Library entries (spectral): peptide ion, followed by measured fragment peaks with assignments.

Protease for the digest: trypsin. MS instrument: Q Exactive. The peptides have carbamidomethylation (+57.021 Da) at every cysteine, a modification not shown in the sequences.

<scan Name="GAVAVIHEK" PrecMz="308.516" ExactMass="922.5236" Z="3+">
<mz_values>101.072 103.055 110.072 116.071 120.081 126.056 129.067 129.103 130.087 136.076 143.118 147.113 154.051 166.062 167.093 171.077 171.113 173.129 175.120 183.113 185.166 186.124 189.088 197.130 199.180 203.104 204.135 221.129 223.108 223.156 234.124 239.115 249.099 251.151 258.146 267.110 270.610 271.178 276.156 279.123 283.145 285.120 288.204 291.619 305.183 315.169 350.219 380.195 389.254 393.262 395.204 401.289 413.215 416.262 426.222 468.247 479.264 515.330 526.299 530.330 550.298 599.254 625.370 696.406</mz_values>
<intensity_values>763 56 609 41 999 82 170 412 200 467 894 257 66 97 46 71 258 177 371 100 87 67 153 55 44 69 229 43 60 60 75 118 84 316 154 365 43 64 156 46 80 91 151 61 140 102 162 137 80 45 44 238 493 100 46 55 42 43 334 42 46 223 125 135</intensity_values>
<ann>"a(2)" "" "imm(H)" "" "" "" "b(2)" "y(1)-H2O" "y(1)-NH3" "" "" "y(1)" "" "" "" "" "" "" "" "" "" "" "" "" "" "" "" "" "" "" "" "" "" "" "y(2)-H2O" "" "" "" "y(2)" "" "" "" "" "" "" "" "int. VIH" "int. IHE" "" "" "y(3)-H2O" "" "y(3)" "" "" "" "int. VIHE" "" "y(4)" "" "" "" "y(5)" "y(6)"</ann>
</scan>
Estimated probability: 99%

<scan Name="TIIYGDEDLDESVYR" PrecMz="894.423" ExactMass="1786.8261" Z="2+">
<mz_values>101.072 110.555 112.060 129.101 136.076 173.056 175.119 187.144 215.139 245.077 249.160 272.108 274.188 277.154 321.156 328.223 336.119 448.250 524.282 577.353 583.852 653.326 768.346 881.432 891.449 996.456 1057.011 1077.514 1107.484 1125.487 1240.510 1297.557 1299.548 1318.659 1460.616 1462.606 1573.696 1734.400</mz_values>
<intensity_values>29 20 36 26 350 17 189 999 805 34 142 24 99 18 41 40 28 23 103 22 24 237 60 180 87 61 28 71 34 95 81 616 37 42 591 57 157 27</intensity_values>
<ann>"" "" "" "" "imm(Y)" "int. GD" "y(1)" "a(2)" "b(2)" "int. DE" "int. IY-CO" "" "" "int. IY" "y(2)-NH3" "b(3)" "int. YGD" "" "y(4)" "" "" "y(5)" "y(6)" "y(7)" "" "y(8)" "" "" "y(9)-H2O" "y(9)" "y(10)" "y(11)" "" "" "y(12)" "" "y(13)" ""</ann>
</scan>
Estimated probability: 99%

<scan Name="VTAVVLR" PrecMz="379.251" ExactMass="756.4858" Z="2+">
<mz_values>101.071 102.056 110.072 114.056 120.081 124.040 128.108 129.103 130.087 136.076 141.066 143.118 145.098 147.113 155.081 157.134 158.093 159.077 166.061 171.113 173.093 173.129 175.120 178.134 183.114 185.165 187.072 187.145 201.124 223.109 223.155 234.125 240.135 244.166 251.151 254.150 258.663 267.110 276.172 288.204 294.182 342.093 373.510 373.844 382.136 387.273 401.289 422.278 486.341 497.164 530.330 533.308 541.347 551.318 557.378 568.198 610.246 622.357 627.347 644.378 658.428 681.290 697.240 1118.511</mz_values>
<intensity_values>66 205 756 70 358 181 168 999 290 114 146 225 73 286 59 79 82 552 110 101 91 268 416 57 188 122 108 50 144 170 62 92 187 56 301 57 52 150 92 125 359 51 111 64 85 172 52 106 196 181 112 92 176 131 685 101 98 147 98 272 442 50 92 177</intensity_values>
<ann>"" "" "" "" "" "" "" "" "" "" "" "" "" "" "" "" "y(1)-NH3" "" "" "" "" "a(2)" "y(1)" "" "b(2)-H2O" "" "" "" "b(2)" "" "" "" "" "a(3)" "" "b(3)-H2O" "" "" "" "y(2)" "" "" "" "" "" "y(3)" "" "" "y(4)" "" "" "" "" "" "y(5)" "" "" "" "" "" "y(6)" "" "" ""</ann>
</scan>
Estimated probability: 99%